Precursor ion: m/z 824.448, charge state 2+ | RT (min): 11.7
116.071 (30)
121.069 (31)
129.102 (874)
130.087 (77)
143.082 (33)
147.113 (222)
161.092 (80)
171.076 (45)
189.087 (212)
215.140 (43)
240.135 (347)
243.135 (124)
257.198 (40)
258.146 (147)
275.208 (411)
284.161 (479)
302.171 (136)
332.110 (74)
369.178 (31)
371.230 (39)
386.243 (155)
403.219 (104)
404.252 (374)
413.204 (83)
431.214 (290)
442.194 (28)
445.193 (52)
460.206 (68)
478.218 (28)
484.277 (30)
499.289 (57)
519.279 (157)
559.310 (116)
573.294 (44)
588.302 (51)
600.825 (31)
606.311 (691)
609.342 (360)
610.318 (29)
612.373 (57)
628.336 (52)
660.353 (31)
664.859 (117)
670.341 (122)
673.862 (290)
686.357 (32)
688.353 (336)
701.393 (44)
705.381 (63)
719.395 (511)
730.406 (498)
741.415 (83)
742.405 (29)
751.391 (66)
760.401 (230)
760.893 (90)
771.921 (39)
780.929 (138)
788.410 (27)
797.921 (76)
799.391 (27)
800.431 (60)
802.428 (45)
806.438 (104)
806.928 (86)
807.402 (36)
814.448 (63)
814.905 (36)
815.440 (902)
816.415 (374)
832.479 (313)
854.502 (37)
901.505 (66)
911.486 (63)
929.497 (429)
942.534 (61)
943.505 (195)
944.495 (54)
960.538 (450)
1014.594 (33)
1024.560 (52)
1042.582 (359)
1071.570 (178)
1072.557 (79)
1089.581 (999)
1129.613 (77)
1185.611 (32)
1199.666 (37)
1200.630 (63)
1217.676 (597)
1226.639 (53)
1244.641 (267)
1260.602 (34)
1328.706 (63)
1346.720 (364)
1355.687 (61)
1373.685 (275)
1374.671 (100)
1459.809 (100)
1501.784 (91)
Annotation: 147.113 is y1 | 275.208 is y2 | 404.252 is y3 | 519.279 is y4 | 606.311 is y5 | 719.395 is y6 | 832.479 is y7 | 960.538 is y8 | 1089.581 is y9 | 1217.676 is y10 | 609.342 is y10²⁺ | 1346.720 is y11 | 673.862 is y11²⁺ | 1459.809 is y12 | 730.406 is y12²⁺ | 780.929 is y13²⁺ | 189.087 is b2 | 302.171 is b3 | 431.214 is b4 | 559.310 is b5 | 688.353 is b6 | 816.415 is b7 | 929.497 is b8 | 1042.582 is b9 | 1129.613 is b10 | 1244.641 is b11 | 1373.685 is b12 | 1501.784 is b13 | 751.391 is b13²⁺ | 129.102 is y1-H2O | 130.087 is y1-NH3 | 257.198 is y2-H2O | 386.243 is y3-H2O | 588.302 is y5-H2O | 942.534 is y8-H2O | 943.505 is y8-NH3 | 1071.570 is y9-H2O | 1072.557 is y9-NH3 | 1199.666 is y10-H2O | 600.825 is y10-NH3²⁺ | 1328.706 is y11-H2O | 664.859 is y11-H2O²⁺ | 771.921 is y13-H2O²⁺ | 171.076 is b2-H2O | 284.161 is b3-H2O | 413.204 is b4-H2O | 670.341 is b6-H2O | 799.391 is b7-NH3 | 911.486 is b8-H2O | 1226.639 is b11-H2O | 161.092 is a2 | 403.219 is a4 | 660.353 is a6 | 901.505 is a8 | 815.440 is precursor-H2O²⁺ | 215.140 is TL internal | 240.135 is EK-H2O internal | 243.135 is LE internal | 258.146 is EK internal | 332.110 is SDE internal | 371.230 is LEK internal | 445.193 is ISDE internal | 460.206 is SDEK internal | 484.277 is EQII internal | 499.289 is KEQI internal
Possible peptides:
1) STLEKEQIISDEKK (confidence 99%)
Mods: none
Bonds covered: 13 of 13
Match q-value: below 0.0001
Protein match: Acetylornithine aminotransferase (argD, Q6LY90)
Protein positions: 2-15
Taxon: Methanococcus maripaludis
Measured neutral mass: 1646.881 Da
Stretches of unproven order: none

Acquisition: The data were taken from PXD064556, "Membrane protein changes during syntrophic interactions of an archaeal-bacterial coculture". Species listed for the study: Nitratidesulfovibrio vulgaris str. Hildenborough and Methanococcus maripaludis S2. Recorded for this sample: treatment: monoculture; material: whole cells; medium: CCMA medium, anaerobic, 37 °C; time: stationary phase. Enzymatic digestion was performed using trypsin. Tandem mass spectra were obtained on Orbitrap Exploris 480 by means of HCD fragmentation.